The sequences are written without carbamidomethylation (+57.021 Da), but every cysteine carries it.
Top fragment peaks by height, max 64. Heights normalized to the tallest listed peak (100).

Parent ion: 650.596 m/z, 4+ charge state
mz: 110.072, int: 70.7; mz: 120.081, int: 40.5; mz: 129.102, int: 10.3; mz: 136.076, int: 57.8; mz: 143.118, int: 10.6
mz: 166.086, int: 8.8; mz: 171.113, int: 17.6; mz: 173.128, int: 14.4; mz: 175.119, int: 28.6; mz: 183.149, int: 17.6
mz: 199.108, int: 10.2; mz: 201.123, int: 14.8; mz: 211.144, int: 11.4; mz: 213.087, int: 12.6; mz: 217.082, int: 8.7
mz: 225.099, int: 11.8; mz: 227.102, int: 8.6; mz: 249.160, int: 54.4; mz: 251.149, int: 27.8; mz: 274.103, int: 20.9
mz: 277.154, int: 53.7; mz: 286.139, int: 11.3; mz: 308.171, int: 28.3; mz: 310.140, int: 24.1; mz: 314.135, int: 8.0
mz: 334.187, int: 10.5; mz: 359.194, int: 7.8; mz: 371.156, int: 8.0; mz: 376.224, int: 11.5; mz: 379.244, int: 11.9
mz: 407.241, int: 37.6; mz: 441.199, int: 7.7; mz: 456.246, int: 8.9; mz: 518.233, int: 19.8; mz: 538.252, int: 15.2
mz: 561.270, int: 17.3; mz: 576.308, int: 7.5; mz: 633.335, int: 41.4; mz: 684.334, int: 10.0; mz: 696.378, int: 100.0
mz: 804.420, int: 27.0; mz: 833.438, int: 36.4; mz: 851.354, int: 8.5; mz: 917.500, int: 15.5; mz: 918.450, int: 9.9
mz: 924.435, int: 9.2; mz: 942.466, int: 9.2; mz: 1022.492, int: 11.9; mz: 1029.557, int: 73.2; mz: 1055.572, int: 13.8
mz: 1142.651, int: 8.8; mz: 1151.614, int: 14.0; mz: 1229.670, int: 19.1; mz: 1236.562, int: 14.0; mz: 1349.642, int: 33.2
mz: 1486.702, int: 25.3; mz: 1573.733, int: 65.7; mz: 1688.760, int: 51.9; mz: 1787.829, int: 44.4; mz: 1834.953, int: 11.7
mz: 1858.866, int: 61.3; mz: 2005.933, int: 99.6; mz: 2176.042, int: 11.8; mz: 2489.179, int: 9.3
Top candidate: LHGVPEPPDLDSLSLPVHPAPQQR [high, 99%]
Modified residues: none; Molecular formula: C116H183N33O35; Neutral mass: 2598.355 Da; Residues whose order the peaks leave open: L1-H2, P5-E6, P7-D9, L10-L13, P16-V17, P19-Q23
Labelled peaks: 110.072 is immonium H, 175.119 is y1, 251.149 is b2, 308.171 is b3, 310.140 is internal PPD, 334.187 is internal PVH, 379.244 is a4, 407.241 is b4, 441.199 is internal PDLD, 538.252 is internal PPDLD, 633.335 is b6, 696.378 is y6, 833.438 is y7, 942.466 is b9, 1029.557 is y9, 1142.651 is y10, 1229.670 is y11

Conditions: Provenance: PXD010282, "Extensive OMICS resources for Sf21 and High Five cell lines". Species listed for the study: Spodoptera frugiperda and Trichoplusia ni. Recorded for this sample: strain: Sf21; material: cells; extract: tryptic peptides, high pH reversed-phase prefractionated; method: MaxQuant Andromeda peak list, HCD FTMS. The digestion used trypsin. The software merged each recognised isotope cluster into one peak at charge 1.